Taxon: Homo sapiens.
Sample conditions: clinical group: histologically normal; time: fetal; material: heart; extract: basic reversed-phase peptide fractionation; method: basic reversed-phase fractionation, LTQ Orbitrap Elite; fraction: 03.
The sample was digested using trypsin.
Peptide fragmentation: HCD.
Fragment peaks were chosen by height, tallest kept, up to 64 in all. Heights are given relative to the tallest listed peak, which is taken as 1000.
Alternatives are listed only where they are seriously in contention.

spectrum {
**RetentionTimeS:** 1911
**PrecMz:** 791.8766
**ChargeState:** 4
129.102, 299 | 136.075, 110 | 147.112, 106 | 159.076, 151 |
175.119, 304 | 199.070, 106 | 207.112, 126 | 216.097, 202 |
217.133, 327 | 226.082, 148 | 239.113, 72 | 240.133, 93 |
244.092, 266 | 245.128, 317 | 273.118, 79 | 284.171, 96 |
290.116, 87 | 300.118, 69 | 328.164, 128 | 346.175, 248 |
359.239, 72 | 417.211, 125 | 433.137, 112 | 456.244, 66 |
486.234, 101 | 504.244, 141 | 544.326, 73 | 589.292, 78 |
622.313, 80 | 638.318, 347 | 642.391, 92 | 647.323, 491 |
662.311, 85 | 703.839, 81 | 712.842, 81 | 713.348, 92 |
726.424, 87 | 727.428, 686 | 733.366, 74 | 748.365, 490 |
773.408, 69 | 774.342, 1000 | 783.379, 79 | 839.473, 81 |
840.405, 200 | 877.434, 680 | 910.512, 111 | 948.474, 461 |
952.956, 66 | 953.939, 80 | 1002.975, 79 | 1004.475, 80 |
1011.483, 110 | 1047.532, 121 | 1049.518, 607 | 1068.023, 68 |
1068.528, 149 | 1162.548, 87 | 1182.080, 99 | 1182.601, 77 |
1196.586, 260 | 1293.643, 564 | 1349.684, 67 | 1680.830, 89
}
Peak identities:
y6+++	245.13
y1-H2O	129.10
b2	244.09
a2	216.10
y14++	840.41
y18++ isotope	1068.53
b2-H2O	226.08
y9	1047.53
y17++	1011.48
Imm-Y	136.08
y1	147.11
y20++	1182.08
y2	284.17
y10	1162.55
y17-NH3++	1002.98
y13-NH3++	783.38
y6	733.37
y18++	1068.02
y16-H2O++	952.96
Suggested sequence: NETGGGEGVEVLVNEPYEKDGEKGQYTHK at M+1
Conf.: highly likely
Runners-up: -
Backbone bonds with an ion: 10 of 28; Protein match: Phosphatidylinositol transfer protein alpha isoform (PITPNA, Q00169); Protein positions: 32-60; Neutral mass: 3163.477 Da (M+1 peak); Order taken from the database: N1-E2, T3-V9, E10-V11, V13-E15, P16-K19, G21-K23, G24-T27